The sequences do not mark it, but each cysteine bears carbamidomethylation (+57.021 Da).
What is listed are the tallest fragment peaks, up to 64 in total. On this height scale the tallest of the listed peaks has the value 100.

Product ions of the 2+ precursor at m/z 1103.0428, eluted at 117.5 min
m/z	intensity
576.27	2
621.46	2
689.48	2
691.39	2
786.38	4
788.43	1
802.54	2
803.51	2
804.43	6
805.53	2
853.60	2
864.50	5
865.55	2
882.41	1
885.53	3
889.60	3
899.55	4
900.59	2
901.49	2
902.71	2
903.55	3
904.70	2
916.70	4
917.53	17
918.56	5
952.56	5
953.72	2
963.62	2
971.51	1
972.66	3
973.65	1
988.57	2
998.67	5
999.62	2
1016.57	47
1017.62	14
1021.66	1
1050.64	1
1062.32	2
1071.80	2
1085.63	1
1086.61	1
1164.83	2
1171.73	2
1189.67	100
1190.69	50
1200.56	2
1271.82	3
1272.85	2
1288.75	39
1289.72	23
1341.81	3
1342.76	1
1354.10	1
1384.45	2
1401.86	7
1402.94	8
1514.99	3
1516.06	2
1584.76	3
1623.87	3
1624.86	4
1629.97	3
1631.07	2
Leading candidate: M[+15.9949]AEDIDLIVPEVNEPTFTR
Certainty: 90%
Intensity explained: 84% | Bonds covered: 8 of 18 | Taxon: Staphylococcus aureus | Observed mass: 2204.071 Da | Order not fixed by the main ion series: M1-I5, P10-E11, N13-E14, P15-R19
Peaks accounted for: 621.46 y5, 691.39 b6, 786.38 b7-H2O, 804.43 b7, 805.53 b7 M+1, 864.50 y7, 865.55 y7 M+1, 889.60 a8, 899.55 b8-H2O, 900.59 b8-H2O M+1, 917.53 b8, 918.56 b8 M+1, 963.62 y8, 988.57 a9, 998.67 b9-H2O, 999.62 b9-H2O M+1, 1016.57 b9, 1017.62 b9 M+1, 1189.67 y10, 1190.69 y10 M+1, 1288.75 y11, 1289.72 y11 M+1, 1341.81 b12, 1342.76 b12 M+1, 1401.86 y12, 1402.94 y12 M+1, 1514.99 y13, 1516.06 y13 M+1, 1584.76 b14, 1629.97 y14, 1631.07 y14 M+1

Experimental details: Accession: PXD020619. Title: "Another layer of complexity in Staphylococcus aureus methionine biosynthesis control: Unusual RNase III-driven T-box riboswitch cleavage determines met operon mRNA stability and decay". Derived from Staphylococcus aureus subsp. aureus str. Newman. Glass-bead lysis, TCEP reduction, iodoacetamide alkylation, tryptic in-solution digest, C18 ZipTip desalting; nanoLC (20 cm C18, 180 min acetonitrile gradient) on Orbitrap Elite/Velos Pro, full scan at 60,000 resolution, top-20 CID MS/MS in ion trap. Experimental condition: strain: Newman; material: cells; medium: chemically defined medium without methionine; treatment: methionine addition after methionine deprivation; dose: 10 mM methionine; time: 60 min after methionine addition; method: Orbitrap Elite, label-free. The digesting enzyme was trypsin. Peptides were fragmented with CID. Low-resolution MS/MS; allow 0.5 m/z on fragment masses.